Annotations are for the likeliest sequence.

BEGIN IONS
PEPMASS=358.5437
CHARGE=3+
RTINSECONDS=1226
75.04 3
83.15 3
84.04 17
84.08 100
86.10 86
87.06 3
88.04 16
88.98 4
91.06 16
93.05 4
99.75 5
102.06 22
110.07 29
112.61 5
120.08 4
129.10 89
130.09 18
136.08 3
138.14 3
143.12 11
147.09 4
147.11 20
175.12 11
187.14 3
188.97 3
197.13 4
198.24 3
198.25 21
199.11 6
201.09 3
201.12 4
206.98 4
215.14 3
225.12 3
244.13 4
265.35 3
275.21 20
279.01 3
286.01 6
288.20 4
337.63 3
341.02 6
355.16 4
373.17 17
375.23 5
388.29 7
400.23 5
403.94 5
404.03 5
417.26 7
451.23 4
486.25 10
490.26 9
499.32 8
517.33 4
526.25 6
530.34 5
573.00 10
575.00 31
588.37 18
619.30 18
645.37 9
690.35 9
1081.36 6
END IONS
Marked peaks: 84.04 [E-H2O immonium], 84.08 [K-NH3 immonium], 86.10 [L/I immonium], 88.04 [a1], 102.06 [E immonium], 129.10 [y1-H2O], 130.09 [y1-NH3], 147.11 [y1], 244.13 [b2], 275.21 [y2], 355.16 [b3-H2O], 373.17 [b3], 388.29 [y3], 486.25 [b4], 499.32 [y4-H2O], 517.33 [y4], 588.37 [y5]
Leading candidate: DKEIAEIKK
ID confidence: confident
Other possibilities: -
PTMs: none
Precursor mass error: -3.3 ppm
Matched intensity: 58%
Cleavages seen: 7 of 8
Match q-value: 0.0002
Taxon: Schistosoma mansoni
Residues whose order the peaks leave open: D1-K2

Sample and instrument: Organism: Schistosoma mansoni. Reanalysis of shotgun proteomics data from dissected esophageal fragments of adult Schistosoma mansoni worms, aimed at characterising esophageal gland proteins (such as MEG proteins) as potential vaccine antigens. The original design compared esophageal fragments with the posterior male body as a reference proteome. Cleaved with trypsin. Run on Q Exactive HF.